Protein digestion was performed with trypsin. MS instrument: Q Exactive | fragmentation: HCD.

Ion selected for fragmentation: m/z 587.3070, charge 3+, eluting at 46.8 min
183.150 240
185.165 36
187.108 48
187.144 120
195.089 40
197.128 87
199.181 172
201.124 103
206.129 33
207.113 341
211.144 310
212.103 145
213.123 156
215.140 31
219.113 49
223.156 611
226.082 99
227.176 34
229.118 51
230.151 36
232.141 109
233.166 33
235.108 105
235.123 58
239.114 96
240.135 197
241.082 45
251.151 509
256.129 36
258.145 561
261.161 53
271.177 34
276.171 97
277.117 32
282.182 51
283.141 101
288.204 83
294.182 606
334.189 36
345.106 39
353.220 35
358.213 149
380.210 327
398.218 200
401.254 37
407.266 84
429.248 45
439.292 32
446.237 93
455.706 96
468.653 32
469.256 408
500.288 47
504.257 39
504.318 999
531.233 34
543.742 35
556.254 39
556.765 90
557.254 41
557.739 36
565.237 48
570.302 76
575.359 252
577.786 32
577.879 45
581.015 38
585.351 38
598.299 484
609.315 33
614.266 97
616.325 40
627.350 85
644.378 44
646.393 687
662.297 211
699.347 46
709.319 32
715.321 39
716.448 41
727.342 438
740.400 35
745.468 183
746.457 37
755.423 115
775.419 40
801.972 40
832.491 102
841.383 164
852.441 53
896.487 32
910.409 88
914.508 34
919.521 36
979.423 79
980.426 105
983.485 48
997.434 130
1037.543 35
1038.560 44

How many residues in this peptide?
Length: 16 residues.

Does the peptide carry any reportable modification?
No, none.

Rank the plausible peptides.
HIFAEENSSVAAPLFK
Certainty: 99%

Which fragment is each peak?
* 504.32 = y4
* 646.39 = y6
* 223.16 = a2
* 294.18 = y2
* 258.15 = int(SVA)
* 251.15 = b2
* 598.30 = b5
* 727.34 = b6
* 469.26 = b4
* 380.21 = b3-H2O
* 211.14 = int(PL)
* 575.36 = y5
* 183.15 = int(PL-CO)
* 398.22 = b3
* 240.14 = int(AAP)
* 745.47 = y7
* 841.38 = b7
* 358.21 = int(PLF)
* 997.43 = b9-H2O
* 832.49 = y8
* 276.17 = y2-H2O
* 455.71 = b8-H2O^2
* 910.41 = b8-H2O
* 407.27 = y3
* 570.30 = a5
* 261.16 = int(IF)
* 282.18 = int(APL)
* 219.11 = int(FA)
* 187.11 = int(SV)
* 699.35 = a6
* 429.25 = int(APLF)
* 919.52 = y9
* 353.22 = int(AAPL)
* 233.17 = int(IF-CO)

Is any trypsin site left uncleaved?
None present.

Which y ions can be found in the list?
y2, y3, y4, y5, y6, y7, y8 and y9.

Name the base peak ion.
It is y4 at m/z 504.318: the last 4 residues (PLFK), charge 1+.

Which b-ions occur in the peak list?
b2, b3, b4, b5, b6 and b7.